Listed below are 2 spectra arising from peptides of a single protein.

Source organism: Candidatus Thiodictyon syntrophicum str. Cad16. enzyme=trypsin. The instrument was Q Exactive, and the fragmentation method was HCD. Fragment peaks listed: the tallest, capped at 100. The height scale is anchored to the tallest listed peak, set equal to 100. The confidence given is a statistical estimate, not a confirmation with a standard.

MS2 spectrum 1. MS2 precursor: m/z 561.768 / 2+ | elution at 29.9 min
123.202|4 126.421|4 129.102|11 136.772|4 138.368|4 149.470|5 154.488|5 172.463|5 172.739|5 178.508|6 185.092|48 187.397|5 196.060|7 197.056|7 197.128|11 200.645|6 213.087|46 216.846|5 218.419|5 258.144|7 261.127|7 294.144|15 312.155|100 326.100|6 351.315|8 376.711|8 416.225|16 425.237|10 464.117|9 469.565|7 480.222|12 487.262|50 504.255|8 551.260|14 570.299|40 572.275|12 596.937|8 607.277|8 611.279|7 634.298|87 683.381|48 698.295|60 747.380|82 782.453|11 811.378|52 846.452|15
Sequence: DPVLM[Oxidation]ASAM[Oxidation]R
Conf.: near certain, 99%
Fragment matches: [(185.092, "a2"), (197.128, "internal PV"), (213.087, "b2"), (261.127, "internal LM[Oxidation]"), (294.144, "b3-H2O"), (312.155, "b3"), (416.225, "y4-CH4SO"), (425.237, "b4"), (480.222, "y4"), (487.262, "y5-CH4SO"), (504.255, "y9²⁺"), (551.260, "y5"), (572.275, "b5"), (634.298, "y6-CH4SO"), (698.295, "y6"), (747.380, "y7-CH4SO"), (811.378, "y7"), (846.452, "y8-CH4SO")]

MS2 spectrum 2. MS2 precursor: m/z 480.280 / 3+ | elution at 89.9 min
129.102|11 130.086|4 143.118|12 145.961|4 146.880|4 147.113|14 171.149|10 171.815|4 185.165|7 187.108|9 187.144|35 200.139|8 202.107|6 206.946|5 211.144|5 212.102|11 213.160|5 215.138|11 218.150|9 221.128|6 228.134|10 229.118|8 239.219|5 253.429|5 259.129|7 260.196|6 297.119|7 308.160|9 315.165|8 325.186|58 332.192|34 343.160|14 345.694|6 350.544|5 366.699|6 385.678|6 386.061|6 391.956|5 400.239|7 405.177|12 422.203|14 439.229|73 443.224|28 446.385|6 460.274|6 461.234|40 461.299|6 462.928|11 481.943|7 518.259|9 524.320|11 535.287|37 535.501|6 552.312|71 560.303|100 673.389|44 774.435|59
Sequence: NPLNILTIVENAK
Conf.: near certain, 99%
Fragment matches: [(129.102, "y1-H2O"), (130.086, "y1-NH3"), (147.113, "y1"), (185.165, "internal IV-CO"), (187.144, "internal LT-CO"), (200.139, "y2-H2O"), (211.144, "internal PL"), (212.102, "b2"), (213.160, "internal IV"), (215.138, "internal LT"), (218.150, "y2"), (228.134, "internal LN"), (229.118, "internal VE"), (308.160, "b3-NH3"), (315.165, "y3-NH3"), (325.186, "b3"), (332.192, "y3"), (343.160, "internal VEN"), (422.203, "b4-NH3"), (439.229, "b4"), (443.224, "y4-H2O"), (461.234, "y4"), (524.320, "a5"), (535.287, "b5-NH3"), (552.312, "b5"), (560.303, "y5"), (673.389, "y6"), (774.435, "y7")]

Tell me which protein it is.
Thiazole synthase (thiG, A0A2K8U2L7).

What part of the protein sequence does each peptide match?
NPLNILTIVENAK (175-187), DPVLMASAMR (224-233).

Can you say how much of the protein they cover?
23 of 265 residues; coverage 9%.